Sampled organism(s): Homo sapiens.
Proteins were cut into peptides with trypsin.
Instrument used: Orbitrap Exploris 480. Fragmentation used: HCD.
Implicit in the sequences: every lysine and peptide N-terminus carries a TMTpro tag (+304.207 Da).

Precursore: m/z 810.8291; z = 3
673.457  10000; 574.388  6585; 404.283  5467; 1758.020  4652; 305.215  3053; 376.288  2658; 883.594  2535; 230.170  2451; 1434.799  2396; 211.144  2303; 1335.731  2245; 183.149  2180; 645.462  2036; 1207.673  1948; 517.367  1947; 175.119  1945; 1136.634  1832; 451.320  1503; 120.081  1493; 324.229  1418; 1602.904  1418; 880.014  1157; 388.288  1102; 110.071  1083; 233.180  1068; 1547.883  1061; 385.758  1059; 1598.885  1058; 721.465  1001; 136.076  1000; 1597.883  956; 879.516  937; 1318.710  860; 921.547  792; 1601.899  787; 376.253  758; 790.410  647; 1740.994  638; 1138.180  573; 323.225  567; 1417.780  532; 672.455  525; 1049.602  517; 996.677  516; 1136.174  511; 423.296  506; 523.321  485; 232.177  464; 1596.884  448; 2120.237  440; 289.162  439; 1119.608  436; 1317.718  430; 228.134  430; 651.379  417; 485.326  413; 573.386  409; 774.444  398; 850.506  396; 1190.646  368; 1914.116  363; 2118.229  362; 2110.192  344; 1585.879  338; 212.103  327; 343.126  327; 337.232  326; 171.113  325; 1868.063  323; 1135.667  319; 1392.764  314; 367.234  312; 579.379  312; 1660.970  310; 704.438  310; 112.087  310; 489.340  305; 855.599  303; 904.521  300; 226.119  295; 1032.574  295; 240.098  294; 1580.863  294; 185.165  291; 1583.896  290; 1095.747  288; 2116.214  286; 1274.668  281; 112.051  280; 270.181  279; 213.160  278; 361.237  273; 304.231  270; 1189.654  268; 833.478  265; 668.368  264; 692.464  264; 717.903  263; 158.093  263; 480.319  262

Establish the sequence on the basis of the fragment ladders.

The precursor sits at m/z 810.8291 with charge 3+, so the neutral mass is 2429.465 Da.

y ladder, read from the C-terminal end, beginning with water plus a proton (19.018):
y1 175.119: +156.101 = R
y2 289.162: +114.043 = N
y3 721.465: +432.303 = K(+304.21)
y4 850.506: +129.041 = E
y5 921.547: +71.041 = A
y6 1049.602: +128.055 = Q
y7 1136.634: +87.032 = S
y8 1207.673: +71.039 = A
y9 1335.731: +128.058 = Q
y10 1434.799: +99.068 = V
y11 1547.883: +113.084 = L/I
y12 1660.970: +113.087 = L/I
y13 1758.020: +97.050 = P
y ion 1914.116: +156.096 = maybe R, or G + V; order not shown
What remains between the final y ion and the whole peptide (MH+)? 516.36 = maybe L/I + V, after taking off the terminal +304.21; order not shown

b-ion ladder, read starting at the N-terminus, from a single proton (1.007):
b1 404.283: +403.276 = V with the terminal +304.21
b2 517.367: +113.084 = L/I
b3 574.388: +57.021 = G
b4 673.457: +99.069 = V
b6 883.594: +210.137 = maybe L/I + P; order not shown
b7 996.677: +113.083 = L/I
b8 1095.747: +99.070 = V

Peptide: VLGVPIIVQASQAEKNR | calculated mass: 2429.462 Da. Telling L from I takes more than these masses.

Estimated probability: 0.99
Matched peaks:
m/z 112.087: imm. R-NH3
m/z 158.093: y_1-NH3
m/z 171.113: internal LG
m/z 175.119: y_1
m/z 183.149: internal PI-CO
m/z 185.165: internal IV-CO
m/z 211.144: internal PI
m/z 213.160: internal IV
m/z 228.134: internal VQ
m/z 270.181: internal LGV
m/z 289.162: y_2
m/z 305.215: tag ion
m/z 324.229: internal PII
m/z 361.237: y_3++
m/z 367.234: internal LGVP
m/z 376.288: a_1
m/z 404.283: b_1
m/z 423.296: internal VPII
m/z 517.367: b_2
m/z 574.388: b_3
m/z 645.462: a_4
m/z 668.368: y_9++
m/z 673.457: b_4
m/z 704.438: y_3-NH3
m/z 717.903: y_10++
m/z 721.465: y_3
m/z 774.444: y_11++
m/z 833.478: y_4-NH3
m/z 850.506: y_4
m/z 855.599: a_6
m/z 879.516: y_13++
m/z 880.014: y_13++ M+1
m/z 883.594: b_6
m/z 904.521: y_5-NH3
m/z 921.547: y_5
m/z 996.677: b_7
m/z 1032.574: y_6-NH3
m/z 1049.602: y_6
m/z 1095.747: b_8
m/z 1119.608: y_7-NH3
m/z 1136.634: y_7
m/z 1189.654: y_8-H2O
m/z 1190.646: y_8-NH3
m/z 1207.673: y_8
m/z 1317.718: y_9-H2O
m/z 1318.710: y_9-NH3
m/z 1335.731: y_9
m/z 1417.780: y_10-NH3
m/z 1434.799: y_10
m/z 1547.883: y_11
m/z 1660.970: y_12
m/z 1740.994: y_13-NH3
m/z 1758.020: y_13
m/z 1914.116: y_15